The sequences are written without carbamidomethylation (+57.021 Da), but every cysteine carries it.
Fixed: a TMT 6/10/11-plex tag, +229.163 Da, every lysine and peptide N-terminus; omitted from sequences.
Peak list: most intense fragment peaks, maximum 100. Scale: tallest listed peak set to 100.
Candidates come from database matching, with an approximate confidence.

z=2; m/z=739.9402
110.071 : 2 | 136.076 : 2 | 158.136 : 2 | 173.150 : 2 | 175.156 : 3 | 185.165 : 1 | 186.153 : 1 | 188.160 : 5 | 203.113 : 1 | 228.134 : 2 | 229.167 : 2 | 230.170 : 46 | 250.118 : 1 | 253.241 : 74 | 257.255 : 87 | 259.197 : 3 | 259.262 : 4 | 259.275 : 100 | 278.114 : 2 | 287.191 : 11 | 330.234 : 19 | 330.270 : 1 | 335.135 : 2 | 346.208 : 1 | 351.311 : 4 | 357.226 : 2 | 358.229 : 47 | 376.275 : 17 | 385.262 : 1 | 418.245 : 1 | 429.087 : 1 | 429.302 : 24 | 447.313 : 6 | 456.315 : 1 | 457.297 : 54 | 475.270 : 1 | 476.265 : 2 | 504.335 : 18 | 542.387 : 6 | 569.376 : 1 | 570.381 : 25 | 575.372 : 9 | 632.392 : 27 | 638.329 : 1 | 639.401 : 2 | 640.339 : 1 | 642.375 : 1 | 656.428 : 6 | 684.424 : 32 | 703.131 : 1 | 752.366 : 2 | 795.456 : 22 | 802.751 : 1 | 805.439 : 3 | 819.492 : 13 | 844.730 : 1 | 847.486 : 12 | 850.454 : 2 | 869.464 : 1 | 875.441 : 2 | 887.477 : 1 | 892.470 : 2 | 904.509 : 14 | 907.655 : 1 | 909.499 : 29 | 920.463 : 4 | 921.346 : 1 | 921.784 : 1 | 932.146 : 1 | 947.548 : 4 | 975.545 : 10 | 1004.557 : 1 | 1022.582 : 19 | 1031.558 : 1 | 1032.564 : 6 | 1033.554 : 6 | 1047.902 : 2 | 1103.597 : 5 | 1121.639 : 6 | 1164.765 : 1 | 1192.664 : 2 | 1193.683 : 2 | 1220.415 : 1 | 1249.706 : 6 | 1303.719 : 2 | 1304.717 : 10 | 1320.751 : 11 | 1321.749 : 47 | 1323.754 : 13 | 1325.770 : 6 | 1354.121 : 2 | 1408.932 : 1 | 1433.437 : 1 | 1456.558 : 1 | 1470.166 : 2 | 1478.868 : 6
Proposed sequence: GAVINYGAGAK (confidence 0.99)
Mass error: -0.0 ppm | Matched intensity: 53% | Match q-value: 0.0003 | From protein: Collagen, type VI, alpha (MGAL_10B022863, A0A8B6H779) | Residues: 495-505 | Protein's organism: Mytilus galloprovincialis | Neutral mass: 1477.866 Da | Order taken from the database: none
Explained peaks: {"b3": 457.297, "b2": 358.229, "whole tag": 230.170, "b5": 684.424, "y7": 909.499, "y5": 632.392, "b4": 570.381, "a3": 429.302, "y6": 795.456, "y8": 1022.582, "a2": 330.234, "y3": 504.335, "y1": 376.275, "b7": 904.509, "a6": 819.492, "b6": 847.486, "b1": 287.191, "b8": 975.545, "y4": 575.372, "a4": 542.387, "precursor": 1478.868, "a5": 656.428, "y2": 447.313, "b9": 1032.564, "b10": 1103.597, "a8": 947.548, "a1": 259.197, "int IN": 228.134, "int NY": 278.114, "Imm-Y": 136.076, "y7-17": 892.470, "int NYG": 335.135, "b7-17": 887.477, "int NY-28": 250.118}

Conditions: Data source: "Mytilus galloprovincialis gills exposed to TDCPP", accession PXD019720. Source species: Mytilus galloprovincialis. Recorded for this sample: run type: fraction series; material: gills; mixed conditions: control, solvent control (acetone) and TDCPP 10 µg/L at 7 and 28 days; extract: high pH reversed-phase peptide fraction; fraction: fraction 6. Digestion protease: trypsin. For these measurements the instrument was LTQ Orbitrap Elite.